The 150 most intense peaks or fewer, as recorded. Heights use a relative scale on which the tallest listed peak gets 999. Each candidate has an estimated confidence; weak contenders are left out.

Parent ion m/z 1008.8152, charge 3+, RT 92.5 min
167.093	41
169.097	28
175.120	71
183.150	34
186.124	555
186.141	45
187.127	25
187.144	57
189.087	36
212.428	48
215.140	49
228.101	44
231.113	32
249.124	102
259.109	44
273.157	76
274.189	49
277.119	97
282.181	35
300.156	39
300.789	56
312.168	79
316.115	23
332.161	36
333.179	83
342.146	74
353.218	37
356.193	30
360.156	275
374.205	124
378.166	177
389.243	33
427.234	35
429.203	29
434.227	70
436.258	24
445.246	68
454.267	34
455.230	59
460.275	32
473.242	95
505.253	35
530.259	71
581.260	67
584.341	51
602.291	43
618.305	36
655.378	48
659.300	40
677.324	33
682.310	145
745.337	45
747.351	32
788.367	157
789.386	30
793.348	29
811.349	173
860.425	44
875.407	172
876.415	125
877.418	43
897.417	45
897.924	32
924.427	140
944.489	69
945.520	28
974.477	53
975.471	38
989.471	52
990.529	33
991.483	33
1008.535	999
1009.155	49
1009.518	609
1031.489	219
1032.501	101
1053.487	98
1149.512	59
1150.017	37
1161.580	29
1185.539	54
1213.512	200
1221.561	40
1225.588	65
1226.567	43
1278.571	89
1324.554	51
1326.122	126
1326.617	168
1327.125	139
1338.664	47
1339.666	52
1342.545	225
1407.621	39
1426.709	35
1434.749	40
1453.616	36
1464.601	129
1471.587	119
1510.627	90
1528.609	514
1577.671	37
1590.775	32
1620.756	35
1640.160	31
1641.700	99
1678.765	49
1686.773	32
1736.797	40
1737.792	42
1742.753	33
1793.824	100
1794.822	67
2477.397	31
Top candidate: TSGKPIAATMC(cam)IGPEGDLH(cam)GVSPGEC(cam)AVR
Probability: 90%
Modifications: carbamidomethylation on C11, carbamidomethylation on H19 and carbamidomethylation on C26; Elemental formula: C125H206N38O43S3; Precursor mass error: -0.8 ppm; Intensity explained: 26%; Backbone bonds with an ion: 15 of 28; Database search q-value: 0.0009; Order not fixed by the main ion series: T1-S2, G3-K4, P5-I6, A8-I12, P14-D17, P23-E25, C26-A27
Peak identities: 175.12 y1, 274.19 y2, 505.25 y4, 788.37 y7, 875.41 y8, 974.48 y9, 1031.49 y10, 1225.59 y11, 1338.66 y12, 1736.80 y16, 1793.82 y17, 897.42 y17^2, 1185.54 y22^2, 1326.12 y25^2, 189.09 b2, 374.21 b4, 584.34 b6, 655.38 b7, 1686.77 b17, 429.20 y8-H2O^2, 747.35 y14-NH3^2, 228.10 b3-H2O, 356.19 b4-H2O, 273.16 internal SGK, 282.18 internal PIA, 353.22 internal PIAA, 454.27 internal PIAAT, 876.42 y8 13C, 877.42 y8 13C2, 897.92 y17^2 13C, 1032.50 y10 13C, 1326.62 y25^2 13C, 1327.13 y25^2 13C2, 1339.67 y12 13C, 1737.79 y16 13C, 1794.82 y17 13C

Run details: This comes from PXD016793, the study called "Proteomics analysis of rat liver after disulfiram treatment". Sample from Rattus norvegicus. Sample details: strain: Sprague-Dawley; material: liver; treatment: none (standard diet alone); dose: 0 mg/kg body weight; medium: standard diet; time: 12 weeks. Protease: trypsin. Recorded with HCD fragmentation (instrument: Q Exactive).